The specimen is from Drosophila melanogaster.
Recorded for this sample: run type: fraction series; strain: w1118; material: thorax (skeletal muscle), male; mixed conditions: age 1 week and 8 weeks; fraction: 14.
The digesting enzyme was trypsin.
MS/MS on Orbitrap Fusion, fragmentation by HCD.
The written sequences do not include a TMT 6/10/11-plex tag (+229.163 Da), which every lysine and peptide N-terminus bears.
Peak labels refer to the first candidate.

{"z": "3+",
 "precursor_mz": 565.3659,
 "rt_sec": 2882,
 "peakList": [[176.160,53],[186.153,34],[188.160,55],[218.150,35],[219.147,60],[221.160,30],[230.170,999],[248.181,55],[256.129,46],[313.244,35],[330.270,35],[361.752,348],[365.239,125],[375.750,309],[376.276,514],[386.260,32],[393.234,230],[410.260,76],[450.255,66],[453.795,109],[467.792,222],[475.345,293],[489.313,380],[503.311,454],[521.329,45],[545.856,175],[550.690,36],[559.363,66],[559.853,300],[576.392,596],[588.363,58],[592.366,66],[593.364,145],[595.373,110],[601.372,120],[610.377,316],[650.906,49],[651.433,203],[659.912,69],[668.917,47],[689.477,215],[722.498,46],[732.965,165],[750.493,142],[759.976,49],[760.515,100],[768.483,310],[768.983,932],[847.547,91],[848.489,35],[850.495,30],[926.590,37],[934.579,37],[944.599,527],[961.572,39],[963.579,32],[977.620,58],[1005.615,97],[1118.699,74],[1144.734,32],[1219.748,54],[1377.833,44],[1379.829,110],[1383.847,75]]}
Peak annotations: 376.276: y1 +K, 475.345: y2 +V, 576.392: y3 +T, 689.477: y4 +I, 760.515: y5 +A, 944.599: y7 +PS, 651.433: y8(2+) +K, 393.234: b1 +Y, 750.493: b2 +K, 375.750: b2(2+), 847.547: b3 +P, 934.579: b4 +S, 467.792: b4(2+), 1005.615: b5 +A, 503.311: b5(2+), 1118.699: b6 +I, 559.853: b6(2+), 1219.748: b7 +T, 610.377: b7(2+), 659.912: b8(2+) +V, 926.590: y7-H2O, 601.372: b7-H2O(2+), 650.906: b8-H2O(2+), 365.239: a1, 722.498: a2, 977.620: a5, 559.363: precursor-H2O(3+), 256.129: internal-PSA, 230.170: intact tag
Best candidate: YKPSAITVK (0.99)
Modifications: only the fixed ones; Mass error: +0.7 ppm; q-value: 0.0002; Order not fixed by the main ion series: none